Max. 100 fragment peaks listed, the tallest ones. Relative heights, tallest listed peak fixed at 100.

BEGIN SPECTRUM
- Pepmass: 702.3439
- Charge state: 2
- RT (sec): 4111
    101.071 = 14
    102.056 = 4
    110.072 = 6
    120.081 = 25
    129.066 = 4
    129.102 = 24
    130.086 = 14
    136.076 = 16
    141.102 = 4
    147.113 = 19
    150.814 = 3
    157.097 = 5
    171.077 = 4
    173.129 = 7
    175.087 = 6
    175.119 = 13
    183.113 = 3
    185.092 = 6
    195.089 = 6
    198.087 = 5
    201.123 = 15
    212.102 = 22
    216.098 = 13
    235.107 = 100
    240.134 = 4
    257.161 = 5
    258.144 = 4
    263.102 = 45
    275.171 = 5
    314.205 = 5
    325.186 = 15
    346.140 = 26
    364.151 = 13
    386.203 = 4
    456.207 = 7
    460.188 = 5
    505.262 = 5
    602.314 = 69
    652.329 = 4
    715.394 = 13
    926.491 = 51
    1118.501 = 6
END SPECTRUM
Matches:
  DFTNPNLPTEQK | near certain, 99%
Modifications: none
Bonds covered: 8 of 11
Neutral mass: 1402.673 Da
Fragment ions:
y1: 147.11
y2: 275.17
y4: 505.26
y5: 602.31
y6: 715.39
y8: 926.49
b2: 263.10
b3: 364.15
y1-H2O: 129.10
y1-NH3: 130.09
y2-H2O: 257.16
y2-NH3: 258.14
y3-H2O: 386.20
b3-H2O: 346.14
b4-H2O: 460.19
a2: 235.11
internal TN-H2O: 198.09
internal NP: 212.10
internal TN: 216.10
internal PNL: 325.19
internal PTEQ: 456.21
internal PNLPTE: 652.33
imm Q: 101.07
imm E: 102.06
imm F: 120.08

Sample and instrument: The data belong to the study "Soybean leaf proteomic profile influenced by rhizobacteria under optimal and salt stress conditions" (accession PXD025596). Sample organism: Glycine max. Conditions of this sample: material: leaf; setting: growth chamber, vermiculite; time: 28 days after planting. The digest was prepared with trypsin. The measurements were made on Q Exactive HF.